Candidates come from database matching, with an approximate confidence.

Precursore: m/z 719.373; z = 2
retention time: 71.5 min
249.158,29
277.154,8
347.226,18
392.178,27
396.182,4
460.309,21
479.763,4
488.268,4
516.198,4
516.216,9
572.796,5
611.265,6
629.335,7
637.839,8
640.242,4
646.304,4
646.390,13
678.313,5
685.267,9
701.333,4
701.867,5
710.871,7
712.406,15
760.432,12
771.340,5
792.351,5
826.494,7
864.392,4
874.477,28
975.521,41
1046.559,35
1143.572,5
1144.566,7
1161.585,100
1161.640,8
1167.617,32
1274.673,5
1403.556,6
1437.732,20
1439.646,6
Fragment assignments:
- 347.226: y3 +SLK
- 460.309: y4 +L
- 646.390: y5 +W
- 760.432: y6 +N
- 874.477: y7 +N
- 975.521: y8 +T
- 488.268: y8^2
- 1046.559: y9 +A
- 1161.585: y10 +D
- 1274.673: y11 +L
- 637.839: y11^2
- 277.154: b2 +YL
- 392.178: b3 +D
- 678.313: b6 +ATN
- 792.351: b7 +N
- 1143.572: y10-H2O
- 1144.566: y10-NH3
- 249.158: a2
- 1437.732: precursor
- 516.216: int(TNNW)
Possible peptides:
- YLDATNNWLSLK: 99%
Modifications: none | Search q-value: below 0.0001 | Neutral mass: 1436.731 Da | Order not fixed by the main ion series: S10-K12

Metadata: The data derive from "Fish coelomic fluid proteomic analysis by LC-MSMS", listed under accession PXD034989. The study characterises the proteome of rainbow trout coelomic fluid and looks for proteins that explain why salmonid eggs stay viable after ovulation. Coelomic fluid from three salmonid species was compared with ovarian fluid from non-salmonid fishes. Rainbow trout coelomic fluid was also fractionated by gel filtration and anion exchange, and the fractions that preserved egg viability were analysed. Protease: trypsin. Spectra were acquired on timsTOF Pro.